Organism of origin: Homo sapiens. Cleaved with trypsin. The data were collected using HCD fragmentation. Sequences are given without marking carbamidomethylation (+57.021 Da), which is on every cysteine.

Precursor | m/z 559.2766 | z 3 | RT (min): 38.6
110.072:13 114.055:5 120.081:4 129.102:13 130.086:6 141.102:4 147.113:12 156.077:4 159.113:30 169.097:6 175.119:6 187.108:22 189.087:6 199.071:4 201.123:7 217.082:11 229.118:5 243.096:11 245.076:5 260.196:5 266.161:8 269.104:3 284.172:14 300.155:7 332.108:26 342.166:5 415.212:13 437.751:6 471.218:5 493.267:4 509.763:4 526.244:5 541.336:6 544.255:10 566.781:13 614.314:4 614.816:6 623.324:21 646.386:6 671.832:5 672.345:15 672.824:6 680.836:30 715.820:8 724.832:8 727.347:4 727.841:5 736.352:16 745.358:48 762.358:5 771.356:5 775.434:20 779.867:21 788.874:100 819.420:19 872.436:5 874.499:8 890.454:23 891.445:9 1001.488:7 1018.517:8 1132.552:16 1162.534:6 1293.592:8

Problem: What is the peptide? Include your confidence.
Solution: VSEDLNQAFKEMHK
Est. probability: 99%

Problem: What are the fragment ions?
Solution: 147.113 is y1 +K; 284.172 is y2 +H; 415.212 is y3 +M; 672.345 is y5 +KE; 819.420 is y6 +F; 890.454 is y7 +A; 1018.517 is y8 +Q; 509.763 is y8++; 623.324 is y10++ +LN; 680.836 is y11++ +D; 745.358 is y12++ +E; 788.874 is y13++ +S; 187.108 is b2 +VS; 544.255 is b5 +EDL; 1132.552 is b10; 566.781 is b10++; 129.102 is y1-H2O; 130.086 is y1-NH3; 266.161 is y2-H2O; 872.436 is y7-H2O; 1001.488 is y8-NH3; 614.314 is y10-H2O++; 614.816 is y10-NH3++; 671.832 is y11-H2O++; 736.352 is y12-H2O++; 779.867 is y13-H2O++; 169.097 is b2-H2O; 526.244 is b5-H2O; 159.113 is a2; 189.087 is internal-SE-CO; 199.071 is internal-SE-H2O; 201.123 is internal-DL-CO; 217.082 is internal-SE; 229.118 is internal-DL; 245.076 is internal-ED; 269.104 is internal-MH; 332.108 is internal-SED; 471.218 is internal-DLNQ; 110.072 is Imm-H; 120.081 is Imm-F

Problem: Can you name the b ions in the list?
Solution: b2, b5 and b10.